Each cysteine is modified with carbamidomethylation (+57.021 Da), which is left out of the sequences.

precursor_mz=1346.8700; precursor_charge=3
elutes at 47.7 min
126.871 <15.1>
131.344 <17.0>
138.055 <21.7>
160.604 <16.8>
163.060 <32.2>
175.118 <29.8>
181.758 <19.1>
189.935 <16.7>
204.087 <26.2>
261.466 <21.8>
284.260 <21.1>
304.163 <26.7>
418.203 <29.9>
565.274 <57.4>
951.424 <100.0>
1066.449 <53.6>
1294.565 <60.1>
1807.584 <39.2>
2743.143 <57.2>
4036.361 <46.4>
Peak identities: 175.118 -> y1, 304.163 -> y2, 418.203 -> y3, 565.274 -> y4, 951.424 -> y8, 1066.449 -> y9, 1294.565 -> y11, 2743.143 -> y25
Peptide matches:
* DNCPYVHNPAQIDTDNN(+0.98)GEGDACSVDIDGDDVFNER [long shot, 35%]
* DN(+0.98)CPYVHNPAQIDTDNNGEGDACSVDIDGDDVFNER [long shot, 5%]
* DNCPYVHNPAQIDTDN(+0.98)NGEGDACSVDIDGDDVFNER [long shot, 5%]
* anything else [toss-up, 55%]
Too few site-determining ions to place the modification firmly.

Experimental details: Origin (species): Homo sapiens. The data were collected using HCD fragmentation.